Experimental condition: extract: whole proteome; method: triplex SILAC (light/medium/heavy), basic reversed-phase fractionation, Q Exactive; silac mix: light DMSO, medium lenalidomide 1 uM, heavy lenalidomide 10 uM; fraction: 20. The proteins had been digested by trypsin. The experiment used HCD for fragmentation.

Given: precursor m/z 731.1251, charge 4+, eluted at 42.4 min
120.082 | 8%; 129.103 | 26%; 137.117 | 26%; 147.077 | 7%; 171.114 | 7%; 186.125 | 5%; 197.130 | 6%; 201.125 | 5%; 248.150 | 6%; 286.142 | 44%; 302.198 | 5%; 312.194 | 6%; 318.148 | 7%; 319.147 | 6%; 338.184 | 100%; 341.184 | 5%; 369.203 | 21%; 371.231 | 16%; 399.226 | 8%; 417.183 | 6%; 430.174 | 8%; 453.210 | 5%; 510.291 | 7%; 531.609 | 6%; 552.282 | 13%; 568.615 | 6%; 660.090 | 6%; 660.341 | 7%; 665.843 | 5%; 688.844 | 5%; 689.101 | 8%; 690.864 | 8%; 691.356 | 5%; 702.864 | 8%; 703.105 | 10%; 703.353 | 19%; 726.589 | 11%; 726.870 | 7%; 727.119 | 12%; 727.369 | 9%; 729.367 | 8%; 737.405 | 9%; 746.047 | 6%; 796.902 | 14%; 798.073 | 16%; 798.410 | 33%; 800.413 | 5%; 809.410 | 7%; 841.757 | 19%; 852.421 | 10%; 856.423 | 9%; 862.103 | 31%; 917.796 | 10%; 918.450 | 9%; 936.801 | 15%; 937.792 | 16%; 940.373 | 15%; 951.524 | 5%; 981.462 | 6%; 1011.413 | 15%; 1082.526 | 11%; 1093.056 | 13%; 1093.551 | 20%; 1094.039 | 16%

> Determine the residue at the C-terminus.
Arginine [R].

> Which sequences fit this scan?
LGDIMGVKKEEEPDKAVTEDGKVDYR (prob. 0.99)

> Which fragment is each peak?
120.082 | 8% n/a; 129.103 | 26% n/a; 137.117 | 26% n/a; 147.077 | 7% n/a; 171.114 | 7% b2; 186.125 | 5% GK internal; 197.130 | 6% n/a; 201.125 | 5% VT internal; 248.150 | 6% n/a; 286.142 | 44% b3; 302.198 | 5% n/a; 312.194 | 6% n/a; 318.148 | 7% n/a; 319.147 | 6% n/a; 338.184 | 100% y2; 341.184 | 5% PDK internal; 369.203 | 21% y6^2; 371.231 | 16% a4; 399.226 | 8% b4; 417.183 | 6% GDIM internal; 430.174 | 8% n/a; 453.210 | 5% y3; 510.291 | 7% n/a; 531.609 | 6% y14^3; 552.282 | 13% y4; 568.615 | 6% n/a; 660.090 | 6% n/a; 660.341 | 7% n/a; 665.843 | 5% n/a; 688.844 | 5% n/a; 689.101 | 8% n/a; 690.864 | 8% y12^2; 691.356 | 5% n/a; 702.864 | 8% n/a; 703.105 | 10% n/a; 703.353 | 19% y18^3; 726.589 | 11% n/a; 726.870 | 7% parent-NH3^4; 727.119 | 12% parent-NH3^4+i; 727.369 | 9% parent-NH3^4+2i; 729.367 | 8% n/a; 737.405 | 9% y6; 746.047 | 6% y19^3; 796.902 | 14% y14^2; 798.073 | 16% y21^3; 798.410 | 33% y21^3+i; 800.413 | 5% n/a; 809.410 | 7% n/a; 841.757 | 19% y22^3; 852.421 | 10% y7; 856.423 | 9% n/a; 862.103 | 31% b24^3; 917.796 | 10% y24^3; 918.450 | 9% n/a; 936.801 | 15% y25^3; 937.792 | 16% n/a; 940.373 | 15% n/a; 951.524 | 5% n/a; 981.462 | 6% y8; 1011.413 | 15% n/a; 1082.526 | 11% y9; 1093.056 | 13% b20^2; 1093.551 | 20% b20^2+i; 1094.039 | 16% n/a

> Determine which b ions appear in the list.
b2, b3, b4, b20 and b24.

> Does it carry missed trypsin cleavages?
Yes, 4: after K8, K9, K15 and K22.

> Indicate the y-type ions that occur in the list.
y2, y3, y4, y6, y7, y8, y9, y12, y14, y18, y19, y21, y22, y24 and y25.